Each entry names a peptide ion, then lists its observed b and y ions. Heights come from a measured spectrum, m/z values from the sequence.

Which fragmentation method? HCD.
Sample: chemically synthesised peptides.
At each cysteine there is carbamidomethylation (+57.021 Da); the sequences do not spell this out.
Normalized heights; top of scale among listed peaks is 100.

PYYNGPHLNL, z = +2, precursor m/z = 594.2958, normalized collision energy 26
[
#1 [1090.532, 52%] = y9
#2 [942.447, 33%] = b8
#3 [927.468, 100%] = y8
#4 [829.363, 24%] = b7
#5 [764.405, 24%] = y7
#6 [650.362, 29%] = y6
#7 [593.341, 10%] = y5
#8 [528.749, 57%] = b9++
#9 [471.727, 14%] = b8++
#10 [424.187, 14%] = b3
#11 [415.185, 24%] = b7++
#12 [261.123, 67%] = b2
#13 [246.145, 14%] = y2
#14 [132.102, 29%] = y1
]

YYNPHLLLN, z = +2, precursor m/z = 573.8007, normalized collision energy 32
[
#1 [1014.541, 18%] = b8
#2 [901.457, 37%] = b7
#3 [820.468, 21%] = y7
#4 [788.373, 36%] = b6
#5 [706.425, 39%] = y6
#6 [675.289, 25%] = b5
#7 [609.372, 40%] = y5
#8 [394.690, 9%] = b6++
#9 [338.148, 8%] = b5++
#10 [327.134, 32%] = b2
#11 [246.145, 30%] = y2
#12 [133.061, 100%] = y1
]

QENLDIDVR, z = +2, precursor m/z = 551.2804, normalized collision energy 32
[
#1 [973.495, 5%] = y8
#2 [844.452, 25%] = y7
#3 [730.409, 13%] = y6
#4 [617.325, 48%] = y5
#5 [502.298, 24%] = y4
#6 [389.214, 17%] = y3
#7 [372.151, 3%] = b3
#8 [274.187, 100%] = y2
#9 [258.108, 8%] = b2
#10 [175.119, 11%] = y1
]

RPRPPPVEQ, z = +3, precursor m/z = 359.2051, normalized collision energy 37
[
#1 [800.489, 3%] = b7
#2 [701.421, 9%] = b6
#3 [465.269, 10%] = b8++
#4 [410.262, 7%] = b3
#5 [400.748, 25%] = b7++
#6 [351.214, 100%] = b6++
#7 [302.688, 54%] = b5++
#8 [254.161, 75%] = b2
#9 [205.635, 8%] = b3++
#10 [147.076, 32%] = y1
]

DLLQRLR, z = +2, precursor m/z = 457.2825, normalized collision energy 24
[
#1 [739.446, 10%] = b6
#2 [685.447, 2%] = y5
#3 [626.362, 5%] = b5
#4 [572.363, 3%] = y4
#5 [444.304, 1%] = y3
#6 [399.769, 100%] = y6++
#7 [343.227, 5%] = y5++
#8 [342.202, 2%] = b3
#9 [288.203, 3%] = y2
#10 [229.118, 12%] = b2
#11 [175.119, 13%] = y1
]

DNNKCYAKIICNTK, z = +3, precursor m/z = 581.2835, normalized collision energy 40
[
#1 [1270.628, 4%] = y10
#2 [1110.598, 6%] = y9
#3 [947.534, 11%] = y8
#4 [876.497, 21%] = y7
#5 [866.346, 6%] = b7
#6 [795.309, 10%] = b6
#7 [748.402, 68%] = y6
#8 [699.865, 6%] = y11++
#9 [635.818, 16%] = y10++
#10 [635.318, 98%] = y5
#11 [632.246, 29%] = b5
#12 [554.266, 10%] = b9++
#13 [522.234, 100%] = y4
#14 [472.215, 15%] = b4
#15 [438.752, 4%] = y7++
#16 [362.203, 41%] = y3
#17 [344.120, 11%] = b3
#18 [248.160, 37%] = y2
#19 [230.077, 35%] = b2
#20 [147.113, 85%] = y1
]

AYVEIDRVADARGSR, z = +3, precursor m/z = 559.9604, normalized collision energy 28
[
#1 [1132.563, 19%] = b10
#2 [722.387, 2%] = y13++
#3 [672.853, 1%] = y12++
#4 [494.276, 4%] = y9++
#5 [273.659, 100%] = y5++
#6 [235.108, 3%] = b2
]

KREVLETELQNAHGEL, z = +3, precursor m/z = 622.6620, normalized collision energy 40
[
#1 [1111.538, 2%] = y10
#2 [1098.615, 3%] = b9
#3 [1010.490, 3%] = y9
#4 [985.531, 36%] = b8
#5 [881.448, 13%] = y8
#6 [856.489, 13%] = b7
#7 [768.363, 14%] = y7
#8 [755.441, 55%] = b6
#9 [640.305, 21%] = y6
#10 [626.398, 41%] = b5
#11 [613.841, 2%] = b10++
#12 [556.273, 3%] = y10++
#13 [549.811, 3%] = b9++
#14 [526.262, 21%] = y5
#15 [513.314, 39%] = b4
#16 [493.269, 12%] = b8++
#17 [455.225, 100%] = y4
#18 [428.748, 17%] = b7++
#19 [414.246, 23%] = b3
#20 [384.685, 1%] = y7++
#21 [378.224, 11%] = b6++
#22 [318.166, 2%] = y3
#23 [313.703, 8%] = b5++
#24 [285.203, 12%] = b2
#25 [257.161, 4%] = b4++
#26 [207.627, 3%] = b3++
#27 [132.102, 28%] = y1
]

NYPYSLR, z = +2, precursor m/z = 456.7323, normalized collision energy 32
[
#1 [635.351, 100%] = y5
#2 [538.298, 22%] = y4
#3 [375.235, 10%] = y3
#4 [318.179, 21%] = y5++
#5 [288.203, 2%] = y2
#6 [278.114, 3%] = b2
#7 [175.119, 7%] = y1
]